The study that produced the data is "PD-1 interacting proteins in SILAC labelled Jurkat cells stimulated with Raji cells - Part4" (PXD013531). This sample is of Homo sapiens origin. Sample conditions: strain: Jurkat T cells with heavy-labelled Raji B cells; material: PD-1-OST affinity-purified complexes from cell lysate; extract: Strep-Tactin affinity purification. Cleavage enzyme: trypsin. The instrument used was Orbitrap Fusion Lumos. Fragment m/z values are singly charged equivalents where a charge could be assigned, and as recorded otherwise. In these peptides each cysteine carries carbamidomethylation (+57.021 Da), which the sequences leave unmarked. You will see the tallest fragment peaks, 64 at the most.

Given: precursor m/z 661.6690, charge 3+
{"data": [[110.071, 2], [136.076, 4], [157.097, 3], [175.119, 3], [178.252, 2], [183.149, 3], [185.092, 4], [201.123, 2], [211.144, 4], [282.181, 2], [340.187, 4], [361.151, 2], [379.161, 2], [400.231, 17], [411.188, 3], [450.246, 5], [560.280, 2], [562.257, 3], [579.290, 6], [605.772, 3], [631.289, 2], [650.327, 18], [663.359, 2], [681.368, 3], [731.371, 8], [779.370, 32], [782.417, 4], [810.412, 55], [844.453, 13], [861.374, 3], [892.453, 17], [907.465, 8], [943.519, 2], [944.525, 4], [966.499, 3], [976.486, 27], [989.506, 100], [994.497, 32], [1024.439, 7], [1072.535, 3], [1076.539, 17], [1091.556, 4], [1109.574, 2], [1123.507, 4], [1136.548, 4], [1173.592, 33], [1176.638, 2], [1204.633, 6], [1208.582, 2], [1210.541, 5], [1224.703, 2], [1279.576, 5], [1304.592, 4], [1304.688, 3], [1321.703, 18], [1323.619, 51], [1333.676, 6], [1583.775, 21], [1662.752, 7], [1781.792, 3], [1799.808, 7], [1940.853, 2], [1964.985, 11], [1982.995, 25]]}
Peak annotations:
y1 +R	175.12
y3 +FQ	450.25
y4 +E	579.29
y5 +A	650.33
y6 +E	779.37
y7 +L	892.45
y8 +P	989.51
y9 +S	1076.54
y10 +P	1173.59
y14	1583.78
b3 +KRD	400.23
b6 +PPS	681.37
b7 +E	810.41
b8 +P	907.47
b9 +S	994.50
b10 +P	1091.56
b11 +L	1204.63
b12 +E	1333.68
b6-H2O	663.36
b9-H2O	976.49
a7	782.42
a9	966.50
a11	1176.64
parent	1983.00
internal PS-CO	157.10
internal PL-CO	183.15
internal PS	185.09
internal PL	211.14
internal PLE	340.19
internal PPSE	411.19
Best match: KRDPPSEPSPLEAEFQR
How sure: very strong, 99%
Modified residues: none
Chemical formula: C86H135N25O29